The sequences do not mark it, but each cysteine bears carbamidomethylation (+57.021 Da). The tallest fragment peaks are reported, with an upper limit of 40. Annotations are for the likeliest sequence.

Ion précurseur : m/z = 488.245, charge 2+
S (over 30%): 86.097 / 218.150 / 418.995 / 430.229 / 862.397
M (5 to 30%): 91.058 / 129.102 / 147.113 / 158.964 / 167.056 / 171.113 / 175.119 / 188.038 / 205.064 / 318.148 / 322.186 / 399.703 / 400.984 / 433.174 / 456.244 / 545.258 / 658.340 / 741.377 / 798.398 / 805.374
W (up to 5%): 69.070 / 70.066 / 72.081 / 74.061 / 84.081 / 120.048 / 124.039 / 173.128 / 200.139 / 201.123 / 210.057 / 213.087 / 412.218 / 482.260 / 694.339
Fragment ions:
147.11: y1
218.15: y2
430.23: y4
545.26: y5
658.34: y6
805.37: y7
862.40: y8
171.11: b2
318.15: b3
129.10: y1-H2O
200.14: y2-H2O
201.12: y2-NH3
412.22: y4-H2O
741.38: y7-CH4SO
798.40: y8-CH4SO
482.26: b5-CH4SO
694.34: b7-CH4SO
456.24: parent-CH4SO++
205.06: internal GM(ox)
213.09: internal DP
433.17: internal GM(ox)LD
70.07: imm. P
84.08: imm. K-NH3
86.10: imm. L/I
Potential peptides:
1) IGM(ox)LDPDAK (99%)
Explained intensity: 75%; Order not fixed by the main ion series: P6-D7

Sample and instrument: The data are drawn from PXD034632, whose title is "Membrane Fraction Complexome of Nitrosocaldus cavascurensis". The sample was obtained from Candidatus Nitrosocaldus cavascurensis. The sample was digested using trypsin. Spectra from Q Exactive HF. Processing: isotope clusters collapsed and converted to charge 1; other peaks left as measured.